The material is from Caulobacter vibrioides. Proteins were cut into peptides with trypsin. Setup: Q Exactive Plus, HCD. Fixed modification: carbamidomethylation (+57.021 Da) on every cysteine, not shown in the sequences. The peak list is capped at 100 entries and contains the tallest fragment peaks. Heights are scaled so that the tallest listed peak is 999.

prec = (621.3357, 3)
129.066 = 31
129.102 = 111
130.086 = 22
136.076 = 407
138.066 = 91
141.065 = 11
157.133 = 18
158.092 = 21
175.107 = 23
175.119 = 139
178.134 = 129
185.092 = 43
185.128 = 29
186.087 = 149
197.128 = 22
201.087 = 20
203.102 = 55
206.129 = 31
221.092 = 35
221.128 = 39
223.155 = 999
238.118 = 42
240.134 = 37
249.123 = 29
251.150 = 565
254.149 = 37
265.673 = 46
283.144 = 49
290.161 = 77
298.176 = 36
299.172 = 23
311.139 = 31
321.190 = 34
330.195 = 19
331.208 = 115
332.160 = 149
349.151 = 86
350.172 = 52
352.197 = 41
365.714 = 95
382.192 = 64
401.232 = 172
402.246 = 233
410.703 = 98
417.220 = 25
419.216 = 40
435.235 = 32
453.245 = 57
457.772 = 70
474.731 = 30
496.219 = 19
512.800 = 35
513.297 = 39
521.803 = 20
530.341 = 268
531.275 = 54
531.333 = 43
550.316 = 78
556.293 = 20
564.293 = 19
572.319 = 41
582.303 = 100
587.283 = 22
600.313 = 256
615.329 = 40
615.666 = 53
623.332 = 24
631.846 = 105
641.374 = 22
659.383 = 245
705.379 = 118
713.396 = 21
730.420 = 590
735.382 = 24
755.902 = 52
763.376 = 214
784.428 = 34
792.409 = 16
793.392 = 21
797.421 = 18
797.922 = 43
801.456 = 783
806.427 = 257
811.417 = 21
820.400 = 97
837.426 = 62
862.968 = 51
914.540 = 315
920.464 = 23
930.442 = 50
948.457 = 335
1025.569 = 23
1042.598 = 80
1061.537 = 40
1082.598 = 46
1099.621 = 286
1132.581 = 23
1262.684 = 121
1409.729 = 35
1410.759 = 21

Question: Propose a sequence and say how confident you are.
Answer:
1. HITTFYGQLAAEKAGVR: 0.99

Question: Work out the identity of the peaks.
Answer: 129.066: int. AG, 136.076: Imm-Y, 157.133: int. LA-CO, 158.092: y1-NH3, 175.107: int. TT-CO, 175.119: y1, 185.092: int. TT-H2O, 185.128: int. LA, 186.087: int. GQ, 201.087: int. AE, 203.102: int. TT, 221.092: int. YG, 221.128: int. TF-CO, 223.155: a2, 249.123: int. TF, 251.150: b2, 265.673: y5++, 283.144: int. FY-CO, 299.172: int. GQL, 311.139: int. FY, 321.190: y6-H2O++, 330.195: y6++, 331.208: y3, 332.160: int. TTF-H2O, 349.151: int. YGQ, 350.172: int. TTF, 352.197: b3, 365.714: y7++, 382.192: b6++, 401.232: y8++, 402.246: y4, 410.703: b7++, 435.235: b4-H2O, 453.245: b4, 457.772: y9++, 474.731: b8++, 496.219: int. FYGQ, 512.800: y10-H2O++, 513.297: y10-H2O++ isotope, 521.803: y10++, 530.341: y5, 531.275: b9++, 550.316: y11++, 572.319: a5, 582.303: b5-H2O, 600.313: b5, 615.329: precursor-H2O+++, 615.666: precursor-H2O+++ isotope, 623.332: y12-NH3++, 631.846: y12++, 641.374: y6-H2O, 659.383: y6, 705.379: y13++, 713.396: y7-NH3, 730.420: y7, 735.382: a6, 755.902: y14++, 763.376: b6, 784.428: y8-NH3, 792.409: a7, 797.421: y15-H2O++, 801.456: y8, 806.427: y15++, 820.400: b7, 862.968: y16++, 914.540: y9, 920.464: a8, 930.442: b8-H2O, 948.457: b8, 1025.569: y10-NH3, 1042.598: y10, 1061.537: b9, 1082.598: y11-NH3, 1099.621: y11, 1132.581: b10, 1262.684: y12

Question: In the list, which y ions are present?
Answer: y1, y3, y4, y5, y6, y7, y8, y9, y10, y11, y12, y13, y14, y15 and y16.

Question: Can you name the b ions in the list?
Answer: b2, b3, b4, b5, b6, b7, b8, b9 and b10.